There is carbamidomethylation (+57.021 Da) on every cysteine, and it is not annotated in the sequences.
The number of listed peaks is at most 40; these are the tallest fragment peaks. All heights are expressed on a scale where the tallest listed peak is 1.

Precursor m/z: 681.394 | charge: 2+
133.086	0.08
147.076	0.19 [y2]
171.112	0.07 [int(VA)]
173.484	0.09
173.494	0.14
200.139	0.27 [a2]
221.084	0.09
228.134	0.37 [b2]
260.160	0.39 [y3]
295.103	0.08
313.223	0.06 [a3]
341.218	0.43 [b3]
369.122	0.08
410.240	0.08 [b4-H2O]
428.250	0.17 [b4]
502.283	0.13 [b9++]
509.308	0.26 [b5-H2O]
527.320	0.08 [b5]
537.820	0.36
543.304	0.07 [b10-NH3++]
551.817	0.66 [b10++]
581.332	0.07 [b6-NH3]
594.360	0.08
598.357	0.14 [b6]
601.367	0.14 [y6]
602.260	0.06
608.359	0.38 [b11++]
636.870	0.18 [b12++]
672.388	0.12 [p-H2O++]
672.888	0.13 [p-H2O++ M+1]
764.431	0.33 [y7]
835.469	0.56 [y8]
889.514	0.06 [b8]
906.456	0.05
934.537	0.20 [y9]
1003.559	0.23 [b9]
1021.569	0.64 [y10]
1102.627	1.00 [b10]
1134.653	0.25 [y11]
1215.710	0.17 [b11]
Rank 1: NLLSVAYKNVIGA
Certainty: firm, 99%
Modified residues: none
Theoretical neutral mass: 1360.7715 Da
Matched intensity: 88%
Backbone bonds with an ion: 11 of 12
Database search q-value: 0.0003
Protein match: 14-3-3 protein epsilon (YWHAE, P62258)
Species: Homo sapiens
Precursor neutral mass: 1360.773 Da
Cleavage: one end was not made by the enzyme

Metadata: The biological material was derived from Homo sapiens. The sample: strain: SH-SY5Y; material: conditioned culture medium (secretome); genotype: wild type; medium: serum-free RPMI. For digestion, trypsin was used. Acquisition: HCD on Orbitrap Fusion.